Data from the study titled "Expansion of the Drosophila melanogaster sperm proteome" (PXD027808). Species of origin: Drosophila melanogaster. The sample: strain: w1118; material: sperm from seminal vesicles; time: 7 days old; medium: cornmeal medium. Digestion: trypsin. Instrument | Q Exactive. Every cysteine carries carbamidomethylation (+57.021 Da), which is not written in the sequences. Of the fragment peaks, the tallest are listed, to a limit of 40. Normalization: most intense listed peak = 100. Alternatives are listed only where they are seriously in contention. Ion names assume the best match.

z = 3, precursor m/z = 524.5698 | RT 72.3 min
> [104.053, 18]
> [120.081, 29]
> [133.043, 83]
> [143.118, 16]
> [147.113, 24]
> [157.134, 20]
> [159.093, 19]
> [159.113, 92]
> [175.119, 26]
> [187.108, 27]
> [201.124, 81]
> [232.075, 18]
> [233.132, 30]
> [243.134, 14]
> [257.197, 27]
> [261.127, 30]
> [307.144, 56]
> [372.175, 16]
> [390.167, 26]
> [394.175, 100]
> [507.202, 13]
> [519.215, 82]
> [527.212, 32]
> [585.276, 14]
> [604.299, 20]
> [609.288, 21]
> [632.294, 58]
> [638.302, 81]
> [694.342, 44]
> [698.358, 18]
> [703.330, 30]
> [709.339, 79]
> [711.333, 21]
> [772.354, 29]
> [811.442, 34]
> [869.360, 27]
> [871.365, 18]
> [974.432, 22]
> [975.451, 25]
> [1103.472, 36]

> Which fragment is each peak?
394.175 = y3; 133.043 = imm C(cam); 519.215 = b4; 638.302 = y5; 709.339 = y6; 632.294 = b5; 307.144 = y2; 261.127 = b2; 233.132 = a2; 703.330 = b6; 869.360 = y7; 390.167 = b3; 147.113 = y1; 604.299 = a5; 232.075 = internal-AC; 104.053 = imm M; 372.175 = internal-IEE; 243.134 = internal-IE; 507.202 = y4-H2O

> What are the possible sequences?
M(ox)IEEIACAIMSCK (high)

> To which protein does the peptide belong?
AT20528p (CG3213, A9UN17), residues 212 to 224; the same sequence is also encoded elsewhere (other genes: 1).

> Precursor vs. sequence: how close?
Calculated m/z: 524.5694; error: +0.8 ppm.